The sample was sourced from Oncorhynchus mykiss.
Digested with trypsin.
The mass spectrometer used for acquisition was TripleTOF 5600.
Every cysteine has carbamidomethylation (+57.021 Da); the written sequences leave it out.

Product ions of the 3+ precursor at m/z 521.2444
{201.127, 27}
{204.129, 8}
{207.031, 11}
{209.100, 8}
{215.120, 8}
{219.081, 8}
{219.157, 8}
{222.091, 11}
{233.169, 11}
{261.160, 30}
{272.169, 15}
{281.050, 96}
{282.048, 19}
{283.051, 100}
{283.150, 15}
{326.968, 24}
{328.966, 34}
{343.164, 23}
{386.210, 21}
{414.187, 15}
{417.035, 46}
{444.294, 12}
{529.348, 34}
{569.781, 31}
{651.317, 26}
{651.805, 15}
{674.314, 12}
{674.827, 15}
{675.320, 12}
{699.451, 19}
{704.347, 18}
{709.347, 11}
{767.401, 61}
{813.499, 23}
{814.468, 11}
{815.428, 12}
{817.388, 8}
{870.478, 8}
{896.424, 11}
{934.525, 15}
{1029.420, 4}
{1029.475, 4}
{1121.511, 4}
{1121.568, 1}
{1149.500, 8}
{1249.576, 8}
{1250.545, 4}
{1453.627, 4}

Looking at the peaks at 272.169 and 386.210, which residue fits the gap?
Here the gap is 114.041, a match for asparagine (N) with its residue mass of 114.043.

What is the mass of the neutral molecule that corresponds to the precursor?
Using (m/z − 1.00728) × 3, the mass is 1560.711 Da.

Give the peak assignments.
m/z 272.169: y2 +PR
m/z 386.210: y3 +N
m/z 767.401: y6 +PFH
m/z 896.424: y7 +E
m/z 569.781: y9++ +NQ
m/z 651.317: y10++ +Y
m/z 1121.511: y9-NH3

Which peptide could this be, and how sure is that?
#1 [+42.0106]-AFYNQEPFHNPR	0.99

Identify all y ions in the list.
y2, y3, y6, y7, y9 and y10.

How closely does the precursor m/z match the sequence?
+0.3 ppm, based on a calculated m/z of 521.2443.

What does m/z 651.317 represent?
What appears at m/z 651.317 is y10++, namely the last 10 residues (YNQEPFHNPR), charge 2+.